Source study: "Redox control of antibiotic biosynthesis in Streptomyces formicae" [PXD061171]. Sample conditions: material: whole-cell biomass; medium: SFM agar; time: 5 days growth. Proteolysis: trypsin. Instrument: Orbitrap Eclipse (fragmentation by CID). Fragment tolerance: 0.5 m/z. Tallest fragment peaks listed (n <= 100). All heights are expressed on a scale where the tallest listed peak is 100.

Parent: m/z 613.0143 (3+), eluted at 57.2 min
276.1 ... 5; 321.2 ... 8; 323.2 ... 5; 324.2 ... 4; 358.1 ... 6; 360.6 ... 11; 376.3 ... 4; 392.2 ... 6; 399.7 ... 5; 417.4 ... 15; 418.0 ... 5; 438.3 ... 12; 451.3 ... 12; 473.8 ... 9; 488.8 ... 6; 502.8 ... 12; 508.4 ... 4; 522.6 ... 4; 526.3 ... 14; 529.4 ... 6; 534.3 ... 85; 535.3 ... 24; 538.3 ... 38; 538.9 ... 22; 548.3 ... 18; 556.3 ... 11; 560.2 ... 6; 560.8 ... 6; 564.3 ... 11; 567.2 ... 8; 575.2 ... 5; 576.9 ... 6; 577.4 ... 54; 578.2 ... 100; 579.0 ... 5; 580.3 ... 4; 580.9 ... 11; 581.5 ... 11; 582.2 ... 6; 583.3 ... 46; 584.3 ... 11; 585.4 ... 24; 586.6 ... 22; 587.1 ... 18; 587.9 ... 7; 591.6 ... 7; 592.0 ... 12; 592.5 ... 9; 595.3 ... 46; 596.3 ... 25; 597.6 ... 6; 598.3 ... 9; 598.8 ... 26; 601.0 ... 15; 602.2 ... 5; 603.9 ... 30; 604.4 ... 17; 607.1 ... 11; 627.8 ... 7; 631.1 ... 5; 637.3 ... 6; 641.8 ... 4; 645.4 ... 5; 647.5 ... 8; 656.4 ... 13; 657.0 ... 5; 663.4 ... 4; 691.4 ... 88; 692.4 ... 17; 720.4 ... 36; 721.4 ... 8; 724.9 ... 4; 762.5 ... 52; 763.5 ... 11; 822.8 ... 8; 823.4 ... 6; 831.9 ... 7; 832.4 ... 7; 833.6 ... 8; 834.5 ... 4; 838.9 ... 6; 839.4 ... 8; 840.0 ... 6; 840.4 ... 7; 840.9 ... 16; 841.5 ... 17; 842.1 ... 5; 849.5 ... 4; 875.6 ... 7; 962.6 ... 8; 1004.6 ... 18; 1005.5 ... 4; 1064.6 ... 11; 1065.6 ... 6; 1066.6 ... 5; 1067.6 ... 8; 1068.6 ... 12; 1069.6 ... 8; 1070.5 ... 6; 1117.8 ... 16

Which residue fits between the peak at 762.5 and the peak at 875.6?
Delta = 113.1; match: leucine or isoleucine (L/I) (residue mass 113.1).

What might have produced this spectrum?
1. (tmtpro)-TAAVDIELHGHTIR [almost certain, 99%]

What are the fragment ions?
526.3 y4; 583.3 y5; 720.4 y6; 833.6 y7; 417.4 y7^2+; 962.6 y8; 538.3 y9^2+; 645.4 y11^2+; 548.3 b3; 762.5 b5; 875.6 b6; 1004.6 b7; 502.8 b7^2+; 1117.8 b8; 656.4 b10^2+; 724.9 b11^2+; 607.1 parent-18^3+; 584.3 y5 M+1; 721.4 y6 M+1; 763.5 b5 M+1; 834.5 y7 M+1; 1005.5 b7 M+1

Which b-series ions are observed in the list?
b3, b5, b6, b7, b8, b10 and b11.

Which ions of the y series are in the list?
y4, y5, y6, y7, y8, y9 and y11.